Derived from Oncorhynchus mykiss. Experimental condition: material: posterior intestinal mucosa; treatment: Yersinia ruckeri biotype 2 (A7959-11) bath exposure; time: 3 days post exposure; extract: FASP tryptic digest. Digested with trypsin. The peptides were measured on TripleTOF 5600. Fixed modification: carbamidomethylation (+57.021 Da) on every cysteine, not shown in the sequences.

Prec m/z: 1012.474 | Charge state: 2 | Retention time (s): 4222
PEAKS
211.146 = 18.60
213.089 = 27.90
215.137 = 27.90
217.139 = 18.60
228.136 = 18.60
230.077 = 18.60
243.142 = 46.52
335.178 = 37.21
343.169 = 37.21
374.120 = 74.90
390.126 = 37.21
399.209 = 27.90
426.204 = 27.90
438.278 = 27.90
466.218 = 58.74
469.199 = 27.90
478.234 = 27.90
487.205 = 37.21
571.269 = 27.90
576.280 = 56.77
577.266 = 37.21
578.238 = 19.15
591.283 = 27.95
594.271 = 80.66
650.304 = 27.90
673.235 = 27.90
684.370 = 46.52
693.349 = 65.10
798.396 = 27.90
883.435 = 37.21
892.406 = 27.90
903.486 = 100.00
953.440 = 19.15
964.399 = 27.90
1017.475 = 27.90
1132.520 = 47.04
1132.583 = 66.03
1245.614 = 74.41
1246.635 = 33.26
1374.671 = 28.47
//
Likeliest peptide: LEEDYELNDPLVQMGMK - high
Modified residues: none
Calculated mass: 2022.9278 Da
Share of listed intensity explained: 42%
Bond coverage: 9 of 16
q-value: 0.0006
Precursor neutral mass: 2022.933 Da
Residues whose order the peaks leave open: L1-D4, N8-D9, P10-L11, G15-K17
Ions assigned:
335.178 → y3
466.218 → y4
594.271 → y5
693.349 → y6
903.486 → y8
1245.614 → y11
1374.671 → y12
487.205 → b4
892.406 → b7
469.199 → b4-18
215.137 → a2
374.120 → int(EED)